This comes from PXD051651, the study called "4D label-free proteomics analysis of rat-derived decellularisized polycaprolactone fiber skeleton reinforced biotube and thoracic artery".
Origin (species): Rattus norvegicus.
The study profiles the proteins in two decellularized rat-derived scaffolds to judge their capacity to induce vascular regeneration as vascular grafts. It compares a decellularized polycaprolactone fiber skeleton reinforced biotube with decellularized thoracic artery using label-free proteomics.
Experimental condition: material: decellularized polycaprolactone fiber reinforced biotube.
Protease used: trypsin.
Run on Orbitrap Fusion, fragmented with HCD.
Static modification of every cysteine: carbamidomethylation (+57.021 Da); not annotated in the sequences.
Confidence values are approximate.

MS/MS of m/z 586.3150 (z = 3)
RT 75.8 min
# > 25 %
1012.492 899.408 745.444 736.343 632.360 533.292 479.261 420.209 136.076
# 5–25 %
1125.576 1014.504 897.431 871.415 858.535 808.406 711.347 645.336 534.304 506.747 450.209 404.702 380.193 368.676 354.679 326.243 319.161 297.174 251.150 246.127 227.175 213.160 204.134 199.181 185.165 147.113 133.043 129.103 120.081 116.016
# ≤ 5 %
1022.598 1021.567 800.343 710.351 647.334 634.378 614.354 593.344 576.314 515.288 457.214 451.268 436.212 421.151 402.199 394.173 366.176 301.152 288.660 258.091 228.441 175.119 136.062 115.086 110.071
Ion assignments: y1 +K = 147.113; y2 +G = 204.134; y3 +D = 319.161; y4 +T = 420.209; y5 +L = 533.292; y6 +V = 632.360; y7 +I = 745.444; y8 +L = 858.535; b2 +IH = 251.150; b3 +E = 380.193; b4 +V = 479.261; b5 +P = 576.314; b5^2+ = 288.660; b6 +C = 736.343; b6^2+ = 368.676; b7 +Y = 899.408; b7^2+ = 450.209; b8 +L = 1012.492; b8^2+ = 506.747; b9 +I = 1125.576; y1-H2O = 129.103; y3-H2O = 301.152; y4-H2O = 402.199; y5-H2O = 515.288; y6-H2O = 614.354; a4 = 451.268; a7 = 871.415; int(IV-CO) = 185.165; int(LI-CO) = 199.181; int(IV) = 213.160; int(LI) = 227.175; int(PC) = 258.091; int(LIV) = 326.243; int(HEV) = 366.176; int(PCY) = 421.151; immonium H = 110.071; immonium C(cam) = 133.043; immonium Y = 136.076
Sequences that fit:
1. IHEVPCYLIVLTDGK: 99%
Modifications: only the fixed ones
Formula: C80H129N19O23S
Theoretical neutral mass: 1755.9229 Da
Precursor mass error: +0.1 ppm
Matched intensity: 81%
Protein: Collagen alpha-5(VI) chain (Col6a5, A0A0G2JTX7)
Protein's organism: Rattus norvegicus
Precursor neutral mass: 1755.923 Da